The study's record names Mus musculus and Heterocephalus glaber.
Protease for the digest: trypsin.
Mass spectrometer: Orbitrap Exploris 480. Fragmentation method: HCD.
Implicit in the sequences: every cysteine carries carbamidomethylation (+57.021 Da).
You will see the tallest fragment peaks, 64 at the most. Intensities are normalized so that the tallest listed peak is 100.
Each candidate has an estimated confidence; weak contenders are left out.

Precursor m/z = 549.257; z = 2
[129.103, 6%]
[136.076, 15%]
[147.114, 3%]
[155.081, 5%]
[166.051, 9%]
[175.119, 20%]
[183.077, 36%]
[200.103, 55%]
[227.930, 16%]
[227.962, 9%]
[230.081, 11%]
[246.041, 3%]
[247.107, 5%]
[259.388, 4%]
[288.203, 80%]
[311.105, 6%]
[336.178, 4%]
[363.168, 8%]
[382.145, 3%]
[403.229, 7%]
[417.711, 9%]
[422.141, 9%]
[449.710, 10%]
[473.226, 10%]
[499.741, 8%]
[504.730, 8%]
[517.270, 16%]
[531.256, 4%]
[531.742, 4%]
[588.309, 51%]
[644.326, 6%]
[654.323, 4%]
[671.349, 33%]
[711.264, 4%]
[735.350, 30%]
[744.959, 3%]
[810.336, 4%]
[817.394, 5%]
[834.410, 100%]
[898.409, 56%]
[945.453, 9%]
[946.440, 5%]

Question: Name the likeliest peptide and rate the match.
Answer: AQYM[Oxidation]ANDLR (99%)

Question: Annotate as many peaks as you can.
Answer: Imm-Y = 136.08 | y1 = 175.12 | b2-NH3 = 183.08 | b2 = 200.10 | y2 = 288.20 | internal YM[Oxidation] = 311.11 | b3 = 363.17 | internal YM[Oxidation]A = 382.15 | y3 = 403.23 | y7-CH4SO++ = 417.71 | y7++ = 449.71 | y8-H2O++ = 504.73 | y4 = 517.27 | y5 = 588.31 | y6-CH4SO = 671.35 | y6 = 735.35 | y7-CH4SO = 834.41 | y7 = 898.41

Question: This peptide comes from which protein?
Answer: Glutathione S-transferase kappa (Gstk1, A0AAX6RII6, Heterocephalus glaber), residues 63 to 71.